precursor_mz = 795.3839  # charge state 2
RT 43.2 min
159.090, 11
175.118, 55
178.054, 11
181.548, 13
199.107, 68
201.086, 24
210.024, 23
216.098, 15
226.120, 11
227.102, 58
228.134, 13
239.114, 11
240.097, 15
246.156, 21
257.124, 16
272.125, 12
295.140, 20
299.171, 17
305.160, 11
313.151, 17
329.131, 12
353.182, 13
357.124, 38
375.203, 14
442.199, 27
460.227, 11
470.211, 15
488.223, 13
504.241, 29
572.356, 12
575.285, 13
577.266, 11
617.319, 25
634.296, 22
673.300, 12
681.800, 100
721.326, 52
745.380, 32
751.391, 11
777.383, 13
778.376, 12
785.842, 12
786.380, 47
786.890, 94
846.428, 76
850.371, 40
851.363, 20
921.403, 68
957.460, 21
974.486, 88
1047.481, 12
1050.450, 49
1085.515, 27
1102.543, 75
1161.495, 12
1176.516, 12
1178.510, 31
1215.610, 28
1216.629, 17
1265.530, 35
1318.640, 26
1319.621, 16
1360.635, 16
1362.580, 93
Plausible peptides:
#1 EAACLQQTQIEEAR (99%)
PTMs: none
Formula: C64H108N20O25S
Bond coverage: 12 of 13
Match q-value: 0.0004
Organism: Homo sapiens
Measured neutral mass: 1588.753 Da
What each peak is:
y1	175.12
b2	201.09
y2	246.16
b3	272.13
b4-18	357.12
y3	375.20
b5-18	470.21
b5	488.22
y4	504.24
y5	617.32
y6	745.38
prec-18^2+	786.38
y7	846.43
y8-17	957.46
y8	974.49
y9-17	1085.52
y9	1102.54
y10	1215.61
y11	1318.64

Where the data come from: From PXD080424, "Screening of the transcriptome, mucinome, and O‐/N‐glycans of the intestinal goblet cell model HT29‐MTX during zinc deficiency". The sample originates from Homo sapiens. The sample was digested using trypsin. Note that the data were acquired on Orbitrap Eclipse with HCD fragmentation.